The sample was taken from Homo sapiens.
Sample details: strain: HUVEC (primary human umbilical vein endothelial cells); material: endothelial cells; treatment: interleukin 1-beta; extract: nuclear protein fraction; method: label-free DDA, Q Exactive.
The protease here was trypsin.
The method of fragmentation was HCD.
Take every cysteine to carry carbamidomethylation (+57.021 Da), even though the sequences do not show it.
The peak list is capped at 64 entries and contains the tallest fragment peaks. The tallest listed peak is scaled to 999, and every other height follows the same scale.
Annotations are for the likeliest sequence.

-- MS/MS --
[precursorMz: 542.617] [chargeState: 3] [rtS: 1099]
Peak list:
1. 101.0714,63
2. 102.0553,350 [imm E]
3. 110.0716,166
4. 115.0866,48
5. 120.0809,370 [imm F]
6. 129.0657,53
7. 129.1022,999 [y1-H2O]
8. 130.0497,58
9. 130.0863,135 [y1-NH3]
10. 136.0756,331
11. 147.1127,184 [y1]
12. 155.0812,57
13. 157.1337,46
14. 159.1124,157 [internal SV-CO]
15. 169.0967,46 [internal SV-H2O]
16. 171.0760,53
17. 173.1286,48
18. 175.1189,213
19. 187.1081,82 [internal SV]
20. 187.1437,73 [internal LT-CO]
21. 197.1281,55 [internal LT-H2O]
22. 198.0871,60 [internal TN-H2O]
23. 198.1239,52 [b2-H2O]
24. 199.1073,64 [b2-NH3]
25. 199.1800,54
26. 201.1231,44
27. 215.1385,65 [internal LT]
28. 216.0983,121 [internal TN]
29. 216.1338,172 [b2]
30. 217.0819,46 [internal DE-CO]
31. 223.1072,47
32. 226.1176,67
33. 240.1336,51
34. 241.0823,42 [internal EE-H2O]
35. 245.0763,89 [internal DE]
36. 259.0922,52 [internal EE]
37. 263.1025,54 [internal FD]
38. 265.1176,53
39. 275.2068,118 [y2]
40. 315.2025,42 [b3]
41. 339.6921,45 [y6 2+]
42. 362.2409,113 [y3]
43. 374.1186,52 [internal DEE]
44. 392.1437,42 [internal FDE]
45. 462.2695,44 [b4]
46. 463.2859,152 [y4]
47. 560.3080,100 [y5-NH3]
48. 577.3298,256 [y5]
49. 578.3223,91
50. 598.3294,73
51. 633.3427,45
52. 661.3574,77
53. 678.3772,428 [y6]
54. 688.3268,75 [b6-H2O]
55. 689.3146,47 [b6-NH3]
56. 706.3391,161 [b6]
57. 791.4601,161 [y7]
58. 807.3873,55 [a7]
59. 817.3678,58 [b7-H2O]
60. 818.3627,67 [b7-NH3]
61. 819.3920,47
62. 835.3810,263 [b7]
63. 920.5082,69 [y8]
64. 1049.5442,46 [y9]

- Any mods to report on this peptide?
  No modification to report.

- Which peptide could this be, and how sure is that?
  KSVFDEELTNTSKK - high